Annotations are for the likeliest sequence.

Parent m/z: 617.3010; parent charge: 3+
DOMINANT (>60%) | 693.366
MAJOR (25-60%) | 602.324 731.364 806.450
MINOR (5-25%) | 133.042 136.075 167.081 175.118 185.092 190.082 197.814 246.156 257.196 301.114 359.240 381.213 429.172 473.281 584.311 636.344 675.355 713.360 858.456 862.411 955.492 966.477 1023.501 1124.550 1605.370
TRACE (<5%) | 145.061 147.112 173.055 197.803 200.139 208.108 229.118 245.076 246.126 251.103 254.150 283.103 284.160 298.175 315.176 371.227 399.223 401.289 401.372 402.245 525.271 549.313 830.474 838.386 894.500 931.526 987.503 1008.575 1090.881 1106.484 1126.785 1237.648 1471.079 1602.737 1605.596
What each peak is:
ion	m/z
y1 +R	175.118
y3 +NI	402.245
y4 +F	549.313
y5 +S	636.344
y6 +G	693.366
y7 +I	806.450
y8 +C[Carbamidomethyl]	966.477
y9 +G	1023.501
y10 +T	1124.550
b2 +DG	173.055
b3 +Q	301.114
b4 +Q	429.172
y6-H2O	675.355
b3-H2O	283.103
a2	145.061
internal-PS-H2O	167.081
internal-PS	185.092
internal-PSL	298.175
internal-PSLT	399.223
immonium C(cam)	133.042
Possible peptides:
* DGQQPSLTGC[Carbamidomethyl]IGSFNIR	99%
Mods: carbamidomethylation on C10
Molecular formula: C77H124N24O27S
Backbone bonds with an ion: 12 of 16
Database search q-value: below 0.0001
Order not shown by the fragments: D1-G2, P5-L7, N15-I16
Looks chimeric with: AKLESTLDEMEENLAR, charge 3, m/z 616.97; its peaks: b2 200.139, y2 246.156, y3 359.240, y4 473.281, y5 602.324, y6 731.364, b8 858.456, y7 862.411, b9 987.503

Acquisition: Derived from Schistosoma mansoni. The sample: material: esophageal fragment of adult worm; time: adult, 45 days after mouse infection. Digested with trypsin. Note that the instrument was Q Exactive HF.